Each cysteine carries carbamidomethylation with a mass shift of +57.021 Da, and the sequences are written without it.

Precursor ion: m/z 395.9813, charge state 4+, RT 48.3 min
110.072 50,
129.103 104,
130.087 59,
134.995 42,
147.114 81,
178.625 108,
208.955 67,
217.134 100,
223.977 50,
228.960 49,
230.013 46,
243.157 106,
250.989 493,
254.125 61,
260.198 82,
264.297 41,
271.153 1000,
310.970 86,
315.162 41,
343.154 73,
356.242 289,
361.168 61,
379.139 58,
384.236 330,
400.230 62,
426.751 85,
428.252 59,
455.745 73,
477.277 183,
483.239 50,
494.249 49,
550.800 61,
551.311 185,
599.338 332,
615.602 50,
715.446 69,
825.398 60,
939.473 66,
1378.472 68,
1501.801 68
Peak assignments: [(271.153, "b2+"), (599.338, "y10++"), (384.236, "b3+"), (356.242, "a3+"), (477.277, "y8++"), (243.157, "a2+"), (129.103, "y1-H2O+"), (426.751, "y7++"), (260.198, "y2+"), (147.114, "y1+"), (715.446, "y6+"), (254.125, "b2-NH3+"), (130.087, "y1-NH3+"), (483.239, "int(PFTH)"), (110.072, "imm. H")]
Likeliest peptide: RNIPFTHLDNILK (confidence 0.99)
Mods: none
Calculated monoisotopic mass: 1579.8835 Da
From protein: Trem-like transcript 2 protein (TREML2, Q5T2D2)
Protein's organism: Homo sapiens
Stretches of unproven order: R1-N2, P4-F5, L8-I11

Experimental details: Organism(s): Homo sapiens. The data were collected using HCD fragmentation.